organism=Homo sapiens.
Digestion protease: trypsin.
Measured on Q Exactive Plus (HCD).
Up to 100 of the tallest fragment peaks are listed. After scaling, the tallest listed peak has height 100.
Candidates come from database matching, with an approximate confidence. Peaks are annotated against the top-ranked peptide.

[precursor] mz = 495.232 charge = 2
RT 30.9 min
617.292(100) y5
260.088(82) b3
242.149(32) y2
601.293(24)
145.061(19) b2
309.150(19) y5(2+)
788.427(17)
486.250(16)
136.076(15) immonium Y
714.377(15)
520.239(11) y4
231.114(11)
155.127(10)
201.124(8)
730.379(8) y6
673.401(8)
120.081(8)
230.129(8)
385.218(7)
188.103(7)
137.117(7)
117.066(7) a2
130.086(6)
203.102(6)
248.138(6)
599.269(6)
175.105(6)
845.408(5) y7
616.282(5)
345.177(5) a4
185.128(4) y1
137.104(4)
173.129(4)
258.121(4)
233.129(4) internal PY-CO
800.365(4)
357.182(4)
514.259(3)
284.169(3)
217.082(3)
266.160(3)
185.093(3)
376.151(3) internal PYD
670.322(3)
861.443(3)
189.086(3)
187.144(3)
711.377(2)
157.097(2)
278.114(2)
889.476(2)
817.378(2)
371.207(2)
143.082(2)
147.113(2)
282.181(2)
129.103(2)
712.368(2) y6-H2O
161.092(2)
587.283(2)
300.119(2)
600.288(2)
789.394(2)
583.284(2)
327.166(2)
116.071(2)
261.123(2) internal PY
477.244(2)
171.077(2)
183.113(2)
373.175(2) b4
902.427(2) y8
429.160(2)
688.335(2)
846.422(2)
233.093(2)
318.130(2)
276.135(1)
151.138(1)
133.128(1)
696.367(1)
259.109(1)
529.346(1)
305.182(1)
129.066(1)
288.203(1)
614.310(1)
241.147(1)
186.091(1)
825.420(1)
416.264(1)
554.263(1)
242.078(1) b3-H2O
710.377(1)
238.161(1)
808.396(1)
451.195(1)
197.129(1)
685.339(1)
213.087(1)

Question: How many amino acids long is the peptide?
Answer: 9 residues long.

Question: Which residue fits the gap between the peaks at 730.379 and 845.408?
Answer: Observed difference: 115.029. Matching residue: aspartate (D). Residue mass: 115.027.

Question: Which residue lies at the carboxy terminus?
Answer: Arginine (R)

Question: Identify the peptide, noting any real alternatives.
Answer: SGDLPYDGR(+10), probability 0.99

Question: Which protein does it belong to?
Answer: Lipolysis-stimulated lipoprotein receptor (LSR, Q86X29), residues 581 to 589.

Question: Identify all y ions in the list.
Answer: y1, y2, y4, y5, y6, y7 and y8.